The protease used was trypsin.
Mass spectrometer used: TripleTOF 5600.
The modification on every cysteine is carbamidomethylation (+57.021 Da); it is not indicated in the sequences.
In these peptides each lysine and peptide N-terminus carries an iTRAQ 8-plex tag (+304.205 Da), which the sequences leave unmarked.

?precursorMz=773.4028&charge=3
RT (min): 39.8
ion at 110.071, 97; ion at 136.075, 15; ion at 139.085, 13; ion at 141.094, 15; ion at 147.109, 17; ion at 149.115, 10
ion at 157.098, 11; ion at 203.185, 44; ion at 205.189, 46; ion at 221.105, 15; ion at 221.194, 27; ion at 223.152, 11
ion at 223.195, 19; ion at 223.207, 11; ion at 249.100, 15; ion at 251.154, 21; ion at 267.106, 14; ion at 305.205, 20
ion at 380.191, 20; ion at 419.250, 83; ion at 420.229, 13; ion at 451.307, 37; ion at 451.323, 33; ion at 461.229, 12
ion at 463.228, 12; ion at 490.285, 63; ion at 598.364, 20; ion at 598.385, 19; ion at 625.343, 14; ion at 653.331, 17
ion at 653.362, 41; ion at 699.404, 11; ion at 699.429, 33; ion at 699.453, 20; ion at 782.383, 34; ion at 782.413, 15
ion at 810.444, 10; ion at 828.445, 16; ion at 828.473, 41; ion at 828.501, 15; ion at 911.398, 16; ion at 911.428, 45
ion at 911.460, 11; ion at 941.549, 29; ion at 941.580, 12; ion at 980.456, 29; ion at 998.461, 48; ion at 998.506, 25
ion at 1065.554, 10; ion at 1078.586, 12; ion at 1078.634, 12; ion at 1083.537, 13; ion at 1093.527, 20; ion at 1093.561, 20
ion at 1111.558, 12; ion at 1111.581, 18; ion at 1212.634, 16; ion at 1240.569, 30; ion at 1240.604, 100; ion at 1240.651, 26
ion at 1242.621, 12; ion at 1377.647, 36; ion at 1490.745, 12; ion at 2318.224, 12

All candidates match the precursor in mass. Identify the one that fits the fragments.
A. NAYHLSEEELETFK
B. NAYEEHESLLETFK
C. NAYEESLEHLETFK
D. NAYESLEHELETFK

NAYEESLEHLETFK, choice C. The number of matched b and y ions is 10 for A, 12 for B, 16 for C and 12 for D.

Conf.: near certain
Matched peaks:
mz,ion
110.07,imm. H
136.08,imm. Y
249.10,int(EH-H2O)
267.11,int(EH)
380.19,int(LEH)
419.25,b1
451.32,y1
490.29,b2
598.39,y2
653.36,b3
699.43,y3
782.41,b4
828.47,y4
911.43,b5
941.55,y5
980.46,b6-H2O
998.46,b6
1078.63,y6
1093.56,b7-H2O
1111.56,b7
1240.60,b8
1377.65,b9
1490.75,b10